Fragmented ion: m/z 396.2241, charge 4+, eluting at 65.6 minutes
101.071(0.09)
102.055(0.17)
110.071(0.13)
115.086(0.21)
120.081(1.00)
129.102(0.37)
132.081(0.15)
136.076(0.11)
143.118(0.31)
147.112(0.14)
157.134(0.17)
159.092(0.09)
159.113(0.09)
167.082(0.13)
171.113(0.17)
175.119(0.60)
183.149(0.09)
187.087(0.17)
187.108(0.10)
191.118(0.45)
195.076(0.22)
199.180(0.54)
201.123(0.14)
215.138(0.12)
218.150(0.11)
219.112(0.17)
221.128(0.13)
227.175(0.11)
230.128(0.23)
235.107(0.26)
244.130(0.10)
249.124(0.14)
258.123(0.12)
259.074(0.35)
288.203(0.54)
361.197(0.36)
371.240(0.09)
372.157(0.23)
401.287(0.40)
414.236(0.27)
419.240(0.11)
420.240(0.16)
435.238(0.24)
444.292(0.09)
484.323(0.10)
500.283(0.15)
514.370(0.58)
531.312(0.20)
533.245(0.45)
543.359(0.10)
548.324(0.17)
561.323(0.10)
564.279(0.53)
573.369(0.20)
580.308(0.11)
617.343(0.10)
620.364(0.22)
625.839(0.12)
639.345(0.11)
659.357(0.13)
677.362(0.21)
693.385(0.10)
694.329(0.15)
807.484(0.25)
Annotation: 102.055 -> E immonium | 110.071 -> H immonium | 120.081 -> F immonium | 157.134 -> a2 | 175.119 -> y1 | 288.203 -> y2 | 401.287 -> y3 | 561.323 -> y10(2+) | 573.369 -> y5 | 807.484 -> y7
Peptide: IAFEDKAPHTALLR
Certainty: 0.65
Other contenders: LAFEDKAPHTALLR 0.30
The I/L forms fit the peaks equally well.

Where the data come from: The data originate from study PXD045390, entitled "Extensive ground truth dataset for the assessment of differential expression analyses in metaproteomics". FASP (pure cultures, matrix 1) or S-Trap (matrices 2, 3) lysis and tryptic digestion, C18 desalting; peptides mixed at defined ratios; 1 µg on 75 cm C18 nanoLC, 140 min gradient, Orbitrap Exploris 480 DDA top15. The proteins had been digested by trypsin. Which instrument and fragmentation? Orbitrap Exploris 480 and HCD.